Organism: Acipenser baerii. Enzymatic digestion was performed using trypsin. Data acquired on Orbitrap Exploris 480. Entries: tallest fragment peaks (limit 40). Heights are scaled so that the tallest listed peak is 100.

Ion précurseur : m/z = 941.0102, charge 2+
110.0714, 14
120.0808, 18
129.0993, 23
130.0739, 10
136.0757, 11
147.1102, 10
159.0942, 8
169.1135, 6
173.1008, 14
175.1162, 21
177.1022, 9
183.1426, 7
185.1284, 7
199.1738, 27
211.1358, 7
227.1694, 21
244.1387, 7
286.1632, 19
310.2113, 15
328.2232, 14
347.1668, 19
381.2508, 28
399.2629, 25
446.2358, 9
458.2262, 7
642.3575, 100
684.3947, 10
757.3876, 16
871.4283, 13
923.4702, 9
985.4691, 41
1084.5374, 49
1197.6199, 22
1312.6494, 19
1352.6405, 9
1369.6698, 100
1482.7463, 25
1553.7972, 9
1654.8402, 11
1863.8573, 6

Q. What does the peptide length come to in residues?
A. 18 residues long.

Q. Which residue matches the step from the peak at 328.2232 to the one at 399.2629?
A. The observed gap, 71.0397, agrees with the residue mass of alanine (A), 71.0371.

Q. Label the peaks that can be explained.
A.
m/z 175.1162: y1
m/z 347.1668: y3
m/z 446.2358: y4
m/z 642.3575: y6
m/z 757.3876: y7
m/z 871.4283: y8
m/z 985.4691: y9
m/z 1084.5374: y10
m/z 1197.6199: y11
m/z 1312.6494: y12
m/z 1369.6698: y13
m/z 1482.7463: y14
m/z 1553.7972: y15
m/z 1654.8402: y16
m/z 328.2232: b3
m/z 399.2629: b4
m/z 684.3947: b7
m/z 1352.6405: y13-NH3
m/z 310.2113: b3-H2O
m/z 381.2508: b4-H2O
m/z 185.1284: internal-AI

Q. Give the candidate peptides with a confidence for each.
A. LITAIGDIVNNDPVVGDR - 99%